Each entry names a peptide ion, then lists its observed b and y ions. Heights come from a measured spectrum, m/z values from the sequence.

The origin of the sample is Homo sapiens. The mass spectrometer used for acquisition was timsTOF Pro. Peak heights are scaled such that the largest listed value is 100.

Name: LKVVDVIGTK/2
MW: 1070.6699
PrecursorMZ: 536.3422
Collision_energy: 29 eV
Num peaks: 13
242.1863 21 b(2)+
248.1605 22 y(2)+
305.1819 20 y(3)+
341.2547 24 b(3)+
418.2660 32 y(4)+
517.3344 29 y(5)+
555.3501 14 b(5)+
632.3614 12 y(6)+
654.4185 16 b(6)+
731.4298 19 y(7)+
824.5240 8 b(8)+
830.4982 100 y(8)+
958.5931 9 y(9)+

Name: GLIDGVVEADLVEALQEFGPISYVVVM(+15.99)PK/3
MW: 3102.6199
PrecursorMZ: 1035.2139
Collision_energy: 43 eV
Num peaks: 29
244.1656 55 y(2)+
391.2010 81 y(3)+
426.2384 13 y(7)++
456.2453 33 b(5)+
490.2694 46 y(4)+
555.3137 48 b(6)+
574.8228 70 y(10)++
589.3378 65 y(5)+
603.3336 67 y(11)++
654.3821 64 b(7)+
688.4062 13 y(6)+
783.4247 42 b(8)+
805.4183 55 y(14)++
851.4695 45 y(7)+
854.4618 57 b(9)+
897.4789 32 y(16)++
938.5016 32 y(8)+
962.0002 100 y(17)++
969.4888 58 b(10)+
1082.5729 75 b(11)+
1148.6384 57 y(10)+
1181.6412 26 b(12)+
1205.6599 90 y(11)+
1310.6838 65 b(13)+
1352.7283 43 y(12)+
1381.7209 32 b(14)+
1481.7709 55 y(13)+
1494.8051 16 b(15)+
1609.8295 16 y(14)+

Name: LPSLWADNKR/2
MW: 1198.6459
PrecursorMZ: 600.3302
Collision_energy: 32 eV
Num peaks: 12
298.1761 73 b(3)+
303.2139 27 y(2)+
411.2602 51 b(4)+
417.2568 69 y(3)+
597.3395 35 b(5)+
603.3209 50 y(5)+
783.4036 45 b(7)+
789.4002 100 y(6)+
902.4843 22 y(7)+
989.5163 8 y(8)+
1025.5415 43 b(9)+
1086.5691 30 y(9)+

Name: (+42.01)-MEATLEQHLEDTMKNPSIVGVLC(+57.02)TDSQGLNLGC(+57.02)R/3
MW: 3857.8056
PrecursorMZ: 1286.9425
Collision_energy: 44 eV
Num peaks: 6
392.1711 67 y(3)+
789.4036 100 y(7)+
1220.5688 72 y(11)+
1240.1140 16 b(22)++
1380.5995 17 y(12)+
1428.1666 90 b(25)++

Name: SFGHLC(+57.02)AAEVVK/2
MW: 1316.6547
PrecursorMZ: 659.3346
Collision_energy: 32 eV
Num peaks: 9
345.2496 30 y(3)+
474.2922 37 y(4)+
542.2722 26 b(5)+
616.3665 74 y(6)+
889.4811 22 y(8)+
973.4196 100 b(9)+
1026.5400 33 y(9)+
1072.4880 19 b(10)+
1171.5564 17 b(11)+

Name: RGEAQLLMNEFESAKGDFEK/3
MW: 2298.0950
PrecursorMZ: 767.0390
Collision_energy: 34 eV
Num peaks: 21
423.2238 10 y(3)+
441.2218 89 y(8)++
542.2681 42 b(5)+
571.7848 100 b(10)++
579.2773 72 y(10)++
595.2722 77 y(5)+
643.7986 48 y(11)++
645.3190 51 b(11)++
655.3522 28 b(6)+
700.8201 50 y(12)++
768.4363 28 b(7)+
794.4043 40 y(7)+
881.4330 34 b(16)++
899.4767 24 b(8)+
1010.4789 25 y(9)+
1013.5197 23 b(9)+
1142.5623 70 b(10)+
1157.5474 22 y(10)+
1286.5900 19 y(11)+
1400.6328 11 y(12)+
1418.6732 46 b(12)+

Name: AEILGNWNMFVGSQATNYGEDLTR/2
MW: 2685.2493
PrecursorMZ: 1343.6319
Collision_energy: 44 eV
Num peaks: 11
427.2551 26 b(4)+
633.3203 100 y(5)+
690.3417 57 y(6)+
967.4479 61 y(8)+
1068.4956 62 y(9)+
1267.5913 26 y(11)+
1275.6190 14 b(11)+
1411.6448 24 y(13)+
1510.7133 28 y(14)+
1547.7311 74 b(14)+
1657.7816 37 y(15)+